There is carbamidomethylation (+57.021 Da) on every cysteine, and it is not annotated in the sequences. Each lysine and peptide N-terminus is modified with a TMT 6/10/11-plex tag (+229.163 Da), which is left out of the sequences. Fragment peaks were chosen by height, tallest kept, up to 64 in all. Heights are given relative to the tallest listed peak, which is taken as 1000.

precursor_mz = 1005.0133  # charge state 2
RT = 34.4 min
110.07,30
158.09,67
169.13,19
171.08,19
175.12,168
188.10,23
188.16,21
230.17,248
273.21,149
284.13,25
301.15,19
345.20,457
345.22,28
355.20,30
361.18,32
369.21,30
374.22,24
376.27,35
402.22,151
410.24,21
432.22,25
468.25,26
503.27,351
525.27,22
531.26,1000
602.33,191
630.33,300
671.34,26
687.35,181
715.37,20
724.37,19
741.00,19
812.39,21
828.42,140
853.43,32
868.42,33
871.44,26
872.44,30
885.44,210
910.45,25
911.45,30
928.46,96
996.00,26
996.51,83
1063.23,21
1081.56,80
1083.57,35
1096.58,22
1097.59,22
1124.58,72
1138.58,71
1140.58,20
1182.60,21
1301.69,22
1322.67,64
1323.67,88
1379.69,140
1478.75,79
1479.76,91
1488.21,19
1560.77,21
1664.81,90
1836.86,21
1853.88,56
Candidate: DGEVGPSGPVGP(ox)P(ox)GLAGER
Estimated confidence: leaning
Neutral mass: 2008.012 Da
Marked peaks: 175.12 -> y1 | 361.18 -> y3 | 432.22 -> y4 | 715.37 -> y7 | 828.42 -> y8 | 885.44 -> y9 | 1081.56 -> y11 | 1138.58 -> y12 | 1322.67 -> y14 | 1379.69 -> y15 | 1478.75 -> y16 | 1664.81 -> y18 | 345.20 -> b1 | 402.22 -> b2 | 531.26 -> b3 | 630.33 -> b4 | 687.35 -> b5 | 871.44 -> b7 | 928.46 -> b8 | 1124.58 -> b10 | 158.09 -> y1-NH3 | 868.42 -> y9-NH3 | 853.43 -> b7-H2O | 910.45 -> b8-H2O | 374.22 -> a2 | 503.27 -> a3 | 602.33 -> a4 | 1096.58 -> a10 | 996.00 -> prec-H2O(2+) | 171.08 -> GP(ox) internal | 284.13 -> GP(ox)P(ox) internal | 355.20 -> P(ox)GLA internal | 468.25 -> P(ox)P(ox)GLA internal | 525.27 -> P(ox)P(ox)GLAG internal | 230.17 -> whole tag | 1097.59 -> a10 iso1 | 1323.67 -> y14 iso1 | 1479.76 -> y16 iso1

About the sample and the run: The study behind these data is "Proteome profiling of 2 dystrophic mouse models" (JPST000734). Sampled organism(s): Mus musculus. Recorded for this sample: strain: C57BL/6 background; material: tibialis anterior muscle; health: mixed: healthy and Duchenne muscular dystrophy models; multiplexed genotypes: wild type, mdx, mdx52 (3 mice each); fraction: IEF fraction 21. Digestion of the proteins employed trypsin. These are HCD spectra acquired on Q Exactive.